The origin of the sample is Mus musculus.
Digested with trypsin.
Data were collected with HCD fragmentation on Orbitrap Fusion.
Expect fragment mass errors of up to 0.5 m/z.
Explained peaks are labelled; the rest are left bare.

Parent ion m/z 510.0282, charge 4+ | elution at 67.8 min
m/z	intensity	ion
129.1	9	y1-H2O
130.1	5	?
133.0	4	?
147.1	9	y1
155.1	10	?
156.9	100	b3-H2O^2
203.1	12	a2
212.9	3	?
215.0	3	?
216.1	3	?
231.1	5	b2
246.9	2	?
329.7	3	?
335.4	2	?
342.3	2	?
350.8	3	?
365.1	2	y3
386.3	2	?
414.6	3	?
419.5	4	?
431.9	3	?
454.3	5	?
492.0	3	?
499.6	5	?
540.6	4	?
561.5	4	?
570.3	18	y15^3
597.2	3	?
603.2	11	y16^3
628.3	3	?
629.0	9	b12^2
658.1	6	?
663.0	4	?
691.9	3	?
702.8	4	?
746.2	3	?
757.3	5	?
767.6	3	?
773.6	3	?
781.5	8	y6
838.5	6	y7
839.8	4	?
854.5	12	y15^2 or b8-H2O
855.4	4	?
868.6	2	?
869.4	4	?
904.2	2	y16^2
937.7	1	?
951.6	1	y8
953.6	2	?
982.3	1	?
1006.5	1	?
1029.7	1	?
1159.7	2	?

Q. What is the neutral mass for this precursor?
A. The expression (m/z − 1.00728) × 4 evaluates to 2036.084 Da.

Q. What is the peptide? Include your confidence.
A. {"VMVPSRDSDVIGFRLFAK": "secure"}

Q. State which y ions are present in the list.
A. y1, y3, y6, y7, y8, y15 and y16.

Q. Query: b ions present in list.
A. b2 and b12.

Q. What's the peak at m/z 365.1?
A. m/z 365.1: y3, the last 3 residues (FAK), charge 1+.

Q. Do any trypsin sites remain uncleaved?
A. Count: 2. Location: after R6 and R14.